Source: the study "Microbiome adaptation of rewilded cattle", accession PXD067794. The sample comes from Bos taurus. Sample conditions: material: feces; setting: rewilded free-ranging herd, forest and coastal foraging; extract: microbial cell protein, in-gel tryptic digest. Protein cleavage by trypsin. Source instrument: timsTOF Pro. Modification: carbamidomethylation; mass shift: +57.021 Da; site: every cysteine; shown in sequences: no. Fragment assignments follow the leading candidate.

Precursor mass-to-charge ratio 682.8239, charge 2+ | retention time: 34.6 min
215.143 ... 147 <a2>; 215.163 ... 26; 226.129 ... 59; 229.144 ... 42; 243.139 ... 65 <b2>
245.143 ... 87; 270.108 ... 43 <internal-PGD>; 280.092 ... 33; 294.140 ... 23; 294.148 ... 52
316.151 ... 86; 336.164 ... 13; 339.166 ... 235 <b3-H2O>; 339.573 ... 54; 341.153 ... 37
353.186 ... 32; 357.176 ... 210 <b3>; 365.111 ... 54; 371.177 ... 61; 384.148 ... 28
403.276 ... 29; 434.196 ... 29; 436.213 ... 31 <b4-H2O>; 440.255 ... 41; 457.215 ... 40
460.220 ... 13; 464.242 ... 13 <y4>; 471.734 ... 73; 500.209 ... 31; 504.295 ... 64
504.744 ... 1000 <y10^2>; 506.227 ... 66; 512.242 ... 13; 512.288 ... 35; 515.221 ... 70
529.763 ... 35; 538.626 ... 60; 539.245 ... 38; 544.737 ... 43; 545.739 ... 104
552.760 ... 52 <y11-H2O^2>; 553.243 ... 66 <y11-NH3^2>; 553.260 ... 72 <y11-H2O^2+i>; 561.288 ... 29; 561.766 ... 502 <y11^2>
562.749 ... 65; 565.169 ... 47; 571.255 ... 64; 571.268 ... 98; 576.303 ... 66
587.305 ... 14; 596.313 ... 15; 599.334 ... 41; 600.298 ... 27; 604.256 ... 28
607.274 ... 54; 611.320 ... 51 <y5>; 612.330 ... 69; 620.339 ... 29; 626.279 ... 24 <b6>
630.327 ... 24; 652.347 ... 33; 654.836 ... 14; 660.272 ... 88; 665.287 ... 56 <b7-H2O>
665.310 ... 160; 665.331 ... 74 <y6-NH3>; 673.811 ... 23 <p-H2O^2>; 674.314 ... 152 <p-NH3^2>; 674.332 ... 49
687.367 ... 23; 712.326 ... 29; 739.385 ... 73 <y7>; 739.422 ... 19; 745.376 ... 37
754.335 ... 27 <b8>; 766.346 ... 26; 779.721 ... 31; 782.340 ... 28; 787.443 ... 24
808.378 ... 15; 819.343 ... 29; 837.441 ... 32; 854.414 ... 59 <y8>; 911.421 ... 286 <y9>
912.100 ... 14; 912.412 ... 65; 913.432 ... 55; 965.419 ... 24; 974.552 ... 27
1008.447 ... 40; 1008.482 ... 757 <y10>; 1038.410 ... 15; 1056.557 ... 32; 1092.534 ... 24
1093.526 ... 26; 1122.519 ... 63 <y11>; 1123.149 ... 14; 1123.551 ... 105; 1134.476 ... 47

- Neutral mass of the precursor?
  With 1.00728 as the proton mass, (m/z − 1.00728) × 2 = 1363.633 Da.

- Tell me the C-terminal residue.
  Lysine [K].

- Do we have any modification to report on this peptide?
  No reportable modification.

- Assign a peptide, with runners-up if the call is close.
  ELNPGDGAFYGPK, secure

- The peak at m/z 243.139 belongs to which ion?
  The ion at m/z 243.139 is b2, corresponding to the first 2 residues (EL), charge 1+.

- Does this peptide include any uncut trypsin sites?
  Missed cleavages: none.

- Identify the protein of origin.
  Threonine--tRNA ligase 1, cytoplasmic (TARS1, Q3ZBV8), residues 531 to 543.